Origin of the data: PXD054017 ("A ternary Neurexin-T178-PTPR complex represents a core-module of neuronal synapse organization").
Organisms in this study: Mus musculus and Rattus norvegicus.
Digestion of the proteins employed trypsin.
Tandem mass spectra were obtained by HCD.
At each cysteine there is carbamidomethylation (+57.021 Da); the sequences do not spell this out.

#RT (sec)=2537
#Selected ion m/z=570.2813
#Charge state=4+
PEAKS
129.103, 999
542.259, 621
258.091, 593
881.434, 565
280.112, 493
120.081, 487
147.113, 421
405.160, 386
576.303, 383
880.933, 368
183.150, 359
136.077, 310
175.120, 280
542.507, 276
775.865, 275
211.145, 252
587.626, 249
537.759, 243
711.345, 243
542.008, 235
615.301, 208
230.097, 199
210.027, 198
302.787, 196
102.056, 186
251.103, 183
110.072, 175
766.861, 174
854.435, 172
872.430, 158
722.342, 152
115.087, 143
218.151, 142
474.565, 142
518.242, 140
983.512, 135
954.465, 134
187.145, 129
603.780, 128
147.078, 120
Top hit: IPCFPIESKEEEDKTEQAK
Reliability: 0.99
Modifications: only the fixed ones | Mass error: +5.5 ppm | Explained intensity: 60% | Bonds covered: 11 of 18 | Source protein: Microtubule-associated protein 2 (Map2, P15146) | Location: 759-777 | Protein's organism: Rattus norvegicus
Fragment annotation: {"102.056": "Imm-E", "120.081": "Imm-F", "129.103": "y1-H2O", "147.113": "y1", "183.150": "a2", "211.145": "b2", "218.151": "y2", "405.160": "internal PCF", "474.565": "y12³⁺", "518.242": "b4", "542.008": "y18⁴⁺", "576.303": "y5", "587.626": "y15³⁺", "603.780": "y10²⁺", "615.301": "b5", "711.345": "y12²⁺", "722.342": "y18³⁺", "766.861": "y13-H2O²⁺", "775.865": "y13²⁺", "872.430": "y15-NH3²⁺", "880.933": "y15²⁺", "881.434": "y15²⁺+i", "954.465": "y16²⁺"}